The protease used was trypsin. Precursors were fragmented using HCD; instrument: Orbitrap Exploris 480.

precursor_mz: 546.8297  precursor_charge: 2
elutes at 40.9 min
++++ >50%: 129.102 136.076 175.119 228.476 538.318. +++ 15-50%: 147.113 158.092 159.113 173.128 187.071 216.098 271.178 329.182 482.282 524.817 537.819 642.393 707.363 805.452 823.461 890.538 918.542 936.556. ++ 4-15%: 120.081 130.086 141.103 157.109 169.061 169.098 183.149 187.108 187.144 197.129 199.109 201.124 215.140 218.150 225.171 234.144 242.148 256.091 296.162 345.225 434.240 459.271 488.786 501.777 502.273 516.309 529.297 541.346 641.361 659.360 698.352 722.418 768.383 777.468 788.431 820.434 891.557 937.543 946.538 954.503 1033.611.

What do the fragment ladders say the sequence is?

Precursor: m/z 546.8297; charge: 2+; neutral mass: 1091.645 Da.

y series, read from the C-terminus, beginning at water plus a proton (19.018):
y1 175.119: +156.101 = R
y ion 722.418: +547.299 = residues left unassigned
y ion 823.461: +101.043 = T
y ion 936.556: +113.095 = L/I
Gap from the last y ion to MH+: 156.10 = R

Reading from the N-terminal end, the b series starts at a proton (1.007):
b ion 541.346: +540.339 = residues left unassigned
b ion 642.393: +101.047 = T
b ion 805.452: +163.059 = Y
b ion 918.542: +113.090 = L/I
From the last b ion up to MH+ less water: 156.10 = R

Between the cleavages of b 541.346 and y 722.418, by the precursor mass: 170.10 = perhaps A + V, or G + L/I (order unknown)

These steps get as far as RLT[170.10 Da]TYLR, leaving the gaps open. L is written for L/I.

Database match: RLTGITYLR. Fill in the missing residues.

GI weighs 170.106, for the gap of 170.10.
Peptide mass: 1091.645 Da (calculated).

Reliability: 99%
Annotation: Imm-Y (136.076), y1-H2O (157.109), y1-NH3 (158.092), y1 (175.119), int LT-CO (187.144), int LT-H2O (197.129), int LT (215.140), b5^2 (271.178), y3-NH3 (434.240), prec-H2O^2 (537.819), prec-NH3^2 (538.318), b5 (541.346), b6 (642.393), y6 (722.418), a7 (777.468), b7-NH3 (788.431), b7 (805.452), y7 (823.461), b8 (918.542), y8 (936.556)